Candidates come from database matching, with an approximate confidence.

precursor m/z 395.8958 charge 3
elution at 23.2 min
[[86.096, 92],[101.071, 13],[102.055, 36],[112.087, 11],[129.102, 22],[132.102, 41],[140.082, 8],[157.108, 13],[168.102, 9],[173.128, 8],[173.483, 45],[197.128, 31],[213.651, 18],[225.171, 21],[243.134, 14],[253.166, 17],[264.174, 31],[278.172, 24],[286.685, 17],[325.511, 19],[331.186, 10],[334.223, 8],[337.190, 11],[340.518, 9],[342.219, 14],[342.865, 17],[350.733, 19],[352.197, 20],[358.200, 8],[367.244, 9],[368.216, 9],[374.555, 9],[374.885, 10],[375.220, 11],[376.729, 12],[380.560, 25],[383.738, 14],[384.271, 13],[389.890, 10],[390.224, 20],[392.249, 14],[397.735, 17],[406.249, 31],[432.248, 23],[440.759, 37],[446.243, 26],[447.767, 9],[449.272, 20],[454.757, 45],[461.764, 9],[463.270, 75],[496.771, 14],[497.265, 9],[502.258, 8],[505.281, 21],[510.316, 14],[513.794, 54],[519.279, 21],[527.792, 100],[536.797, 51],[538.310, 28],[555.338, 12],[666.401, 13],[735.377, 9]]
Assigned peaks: y1 +I (132.102); b3^2+ +RLR (213.651); b4 +E (555.338); b4^2+ (278.172); b5^2+ +K (342.219); b6^2+ +Q (406.249); b7^2+ +N (463.270); b8^2+ +E (527.792); y2-H2O (243.134); b2-NH3 (253.166); b4-NH3 (538.310); b5-NH3 (666.401); b6-NH3^2+ (397.735); b7-NH3^2+ (454.757); b8-NH3^2+ (519.279); parent-H2O^3+ (389.890); parent-NH3^3+ (390.224); Imm-L/I (86.096); Imm-Q (101.071); Imm-E (102.055); Imm-R-NH3 (112.087)
Candidate sequences: {"RLREKQNEI": "very strong"}
Elemental formula: C49H88N18O16; Calculated monoisotopic mass: 1184.6626 Da; Intensity explained: 46%; Backbone bonds with an ion: 6 of 8; Source protein: Schlafen family member 5 (SLFN5, Q08AF3); Taxon: Homo sapiens; Neutral mass: 1184.666 Da

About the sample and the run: The origin of the sample is Homo sapiens. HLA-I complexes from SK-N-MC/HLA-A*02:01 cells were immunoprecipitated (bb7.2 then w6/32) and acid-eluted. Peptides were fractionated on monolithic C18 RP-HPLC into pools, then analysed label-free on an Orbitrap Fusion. Conditions of this sample: run type: fraction series; strain: SK-N-MC expressing HLA-A*02:01; material: cells; health: Ewing sarcoma; treatment: interferon gamma; dose: 100 IU/mL; time: 24 h; extract: HLA class I peptides (bb7.2 immunoprecipitation); fraction: 1. Protease treatment was omitted before the peptides were measured. Fragmentation by HCD; spectra measured on Orbitrap Fusion.